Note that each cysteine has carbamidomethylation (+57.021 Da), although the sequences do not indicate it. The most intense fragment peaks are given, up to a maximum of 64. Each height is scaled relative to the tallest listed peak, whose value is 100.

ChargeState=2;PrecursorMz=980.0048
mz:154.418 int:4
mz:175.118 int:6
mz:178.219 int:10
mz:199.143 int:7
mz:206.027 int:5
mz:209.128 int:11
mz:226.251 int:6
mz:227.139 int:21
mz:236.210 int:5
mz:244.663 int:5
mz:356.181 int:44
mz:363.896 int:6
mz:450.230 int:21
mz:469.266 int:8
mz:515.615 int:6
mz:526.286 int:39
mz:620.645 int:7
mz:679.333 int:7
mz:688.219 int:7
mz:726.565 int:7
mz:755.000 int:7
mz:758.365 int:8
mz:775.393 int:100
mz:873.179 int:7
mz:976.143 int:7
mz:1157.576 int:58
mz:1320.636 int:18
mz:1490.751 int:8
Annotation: 175.118 = y1 +R, 450.230 = y4 +STS, 775.393 = y7 +PLD, 1157.576 = y11, 1320.636 = y12 +Y, 1490.751 = y14 +GI, 227.139 = b2 +(ac)-IA, 356.181 = b3 +E, 469.266 = b4 +L, 526.286 = b5 +G, 758.365 = y7-17, 209.128 = b2-18, 199.143 = a2
Sequence: (ac)-IAELGIYPAVDPLDSTSR 90%
PTMs: acetylation on the N-terminus
Formula: C87H139N21O30
Calculated monoisotopic mass: 1957.9997 Da
Intensity explained: 79%
Bond coverage: 9 of 17
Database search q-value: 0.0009
Protein match: ATP synthase subunit beta (atpD, A5FLS1)
Residues: 365-382
Measured neutral mass: 1957.995 Da
Residues the ladder does not order: I1-A2, P8-D11, P12-D14, S15-S17

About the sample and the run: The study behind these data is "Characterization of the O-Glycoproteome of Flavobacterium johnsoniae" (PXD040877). Organism: Flavobacterium johnsoniae UW101. Sample details: strain: UW101; extract: SDS-PAGE gel bands, trypsin digest. The sample was digested using trypsin. Which instrument? Orbitrap Fusion Lumos.